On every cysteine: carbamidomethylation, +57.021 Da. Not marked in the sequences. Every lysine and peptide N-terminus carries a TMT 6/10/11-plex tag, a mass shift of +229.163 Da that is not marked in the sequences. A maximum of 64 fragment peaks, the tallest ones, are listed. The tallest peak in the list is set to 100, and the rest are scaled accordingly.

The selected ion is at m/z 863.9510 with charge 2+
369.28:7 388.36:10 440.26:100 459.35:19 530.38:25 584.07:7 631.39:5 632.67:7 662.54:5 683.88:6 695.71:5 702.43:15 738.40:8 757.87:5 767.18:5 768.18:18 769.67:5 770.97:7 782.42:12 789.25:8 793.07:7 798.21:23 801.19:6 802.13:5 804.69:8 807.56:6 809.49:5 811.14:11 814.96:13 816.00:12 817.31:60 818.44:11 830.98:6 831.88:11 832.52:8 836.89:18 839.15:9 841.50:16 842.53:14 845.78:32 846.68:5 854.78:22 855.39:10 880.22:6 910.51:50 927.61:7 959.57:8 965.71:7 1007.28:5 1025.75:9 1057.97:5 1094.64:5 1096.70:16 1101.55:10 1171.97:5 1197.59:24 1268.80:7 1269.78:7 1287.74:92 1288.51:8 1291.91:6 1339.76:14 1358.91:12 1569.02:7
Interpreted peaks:
m/z 369.28: y3
m/z 440.26: y4
m/z 910.51: y10
m/z 1025.75: y11
m/z 1096.70: y12
m/z 1197.59: y13
m/z 1268.80: y14
m/z 1339.76: y15
m/z 388.36: b2
m/z 459.35: b3
m/z 530.38: b4
m/z 631.39: b5
m/z 702.43: b6
m/z 817.31: b7
m/z 959.57: b9
m/z 1101.55: b11
m/z 1287.74: b13
m/z 1358.91: b14
m/z 854.78: parent-H2O^2
m/z 818.44: b7+i
Possible peptides:
#1 SAAATADAAAAADAPPR [99%]
PTMs: only the fixed ones
Bond coverage: 10 of 16
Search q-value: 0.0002
Order taken from the database: S1-A2, A12-D13, P15-R17

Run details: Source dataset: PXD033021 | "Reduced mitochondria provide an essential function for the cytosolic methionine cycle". Species sampled: Paratrimastix pyriformis. enzyme=trypsin. MS/MS on Orbitrap Fusion, fragmentation by CID. Fragment tolerance: 0.5 m/z.